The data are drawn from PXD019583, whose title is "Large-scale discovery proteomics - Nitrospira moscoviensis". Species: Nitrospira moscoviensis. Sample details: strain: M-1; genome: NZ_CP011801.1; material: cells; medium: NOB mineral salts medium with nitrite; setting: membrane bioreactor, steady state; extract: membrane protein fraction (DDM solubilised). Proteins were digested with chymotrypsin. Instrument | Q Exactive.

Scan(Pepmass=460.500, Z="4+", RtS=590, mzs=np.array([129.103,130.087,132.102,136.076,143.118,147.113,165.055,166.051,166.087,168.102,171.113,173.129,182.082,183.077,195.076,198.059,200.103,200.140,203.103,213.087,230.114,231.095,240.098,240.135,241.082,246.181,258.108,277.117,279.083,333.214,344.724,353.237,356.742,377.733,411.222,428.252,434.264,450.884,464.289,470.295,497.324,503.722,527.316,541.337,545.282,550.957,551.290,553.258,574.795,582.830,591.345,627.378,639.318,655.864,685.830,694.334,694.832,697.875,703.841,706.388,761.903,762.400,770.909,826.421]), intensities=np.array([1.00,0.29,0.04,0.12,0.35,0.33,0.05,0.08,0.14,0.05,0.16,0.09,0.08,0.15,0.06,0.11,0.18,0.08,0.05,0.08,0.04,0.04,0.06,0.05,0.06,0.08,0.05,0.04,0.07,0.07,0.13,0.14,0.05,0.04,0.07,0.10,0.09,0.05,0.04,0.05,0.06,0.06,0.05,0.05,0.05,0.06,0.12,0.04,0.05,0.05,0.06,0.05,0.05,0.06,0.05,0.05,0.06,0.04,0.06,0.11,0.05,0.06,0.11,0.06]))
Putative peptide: VAQETEQNHRVITSVK [99%]
Modifications: none | Molecular formula: C77H131N25O27 | Calculated mass: 1837.9646 Da | Matched intensity: 49% | Backbone bonds with an ion: 11 of 15 | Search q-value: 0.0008 | From protein: Uncharacterized protein (NITMOv2_4475, A0A0K2GIZ3) | Residues: 125-140 | Order not shown by the fragments: V1-A2, H9-I12
Ions assigned: 129.103 y_1-H2O | 130.087 y_1-NH3 | 143.118 a_2 | 147.113 y_1 | 171.113 b_2 | 246.181 y_2 | 333.214 y_3 | 434.264 y_4 | 470.295 y_8++ | 527.316 y_9++ | 582.830 y_10-NH3++ | 591.345 y_10++ | 655.864 y_11++ | 697.875 y_12-NH3++ | 706.388 y_12++ | 761.903 y_13-H2O++ | 762.400 y_13-NH3++ | 770.909 y_13++ | 826.421 y_14-NH3++